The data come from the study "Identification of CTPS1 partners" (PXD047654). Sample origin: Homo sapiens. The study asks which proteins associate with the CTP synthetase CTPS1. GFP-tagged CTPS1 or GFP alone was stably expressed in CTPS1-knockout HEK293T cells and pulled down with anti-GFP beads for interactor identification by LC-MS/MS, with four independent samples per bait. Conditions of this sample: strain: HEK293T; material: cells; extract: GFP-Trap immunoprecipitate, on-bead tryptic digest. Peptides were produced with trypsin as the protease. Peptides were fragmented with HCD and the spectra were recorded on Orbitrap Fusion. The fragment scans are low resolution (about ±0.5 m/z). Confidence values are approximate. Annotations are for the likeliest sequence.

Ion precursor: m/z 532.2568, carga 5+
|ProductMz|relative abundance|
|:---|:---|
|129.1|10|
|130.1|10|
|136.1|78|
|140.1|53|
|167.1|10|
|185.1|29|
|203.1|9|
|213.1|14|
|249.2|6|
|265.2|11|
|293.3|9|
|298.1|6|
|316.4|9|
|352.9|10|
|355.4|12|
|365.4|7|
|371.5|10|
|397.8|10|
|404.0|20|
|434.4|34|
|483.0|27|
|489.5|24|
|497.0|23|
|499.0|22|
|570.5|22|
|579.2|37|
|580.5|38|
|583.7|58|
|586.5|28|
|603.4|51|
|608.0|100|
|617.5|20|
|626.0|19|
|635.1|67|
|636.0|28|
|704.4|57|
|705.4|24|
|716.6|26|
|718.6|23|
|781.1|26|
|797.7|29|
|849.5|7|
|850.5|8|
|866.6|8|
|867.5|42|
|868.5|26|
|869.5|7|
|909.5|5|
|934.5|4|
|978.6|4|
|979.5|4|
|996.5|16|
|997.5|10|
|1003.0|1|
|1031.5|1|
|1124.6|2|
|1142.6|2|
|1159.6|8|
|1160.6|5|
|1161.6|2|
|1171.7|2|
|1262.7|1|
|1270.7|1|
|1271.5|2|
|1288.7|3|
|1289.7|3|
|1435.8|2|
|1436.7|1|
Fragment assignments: 129.1 -> y1-H2O | 136.1 -> Imm-Y | 167.1 -> y2++ | 203.1 -> a2 | 213.1 -> b2-H2O or b4++ | 352.9 -> y5++ | 434.4 -> y6++ | 489.5 -> y3 | 499.0 -> y7++ | 580.5 -> y8++ | 617.5 -> y4 | 704.4 -> y5 | 705.4 -> y5 13C | 718.6 -> y10++ | 797.7 -> y12++ | 849.5 -> y6-H2O | 850.5 -> y6-NH3 | 867.5 -> y6 | 868.5 -> y6 13C | 909.5 -> b8-H2O | 978.6 -> y7-H2O | 996.5 -> y7 | 997.5 -> y7 13C | 1159.6 -> y8 | 1160.6 -> y8 13C | 1288.7 -> y9 | 1289.7 -> y9 13C | 1435.8 -> y10 | 1436.7 -> y10 13C
Sequence: ETPPRFAQHGTFEYEYSQRWK
Reliability: firm, 99%
Formula: C122H169N33O35
Monoisotopic mass: 2656.2459 Da
Share of listed intensity explained: 42%
Bonds covered: 10 of 20
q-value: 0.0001
Protein: Splicing factor, proline- and glutamine-rich (SFPQ, P23246)
Taxon: Homo sapiens
Stretches of unproven order: E1-H9, G10-T11, W20-K21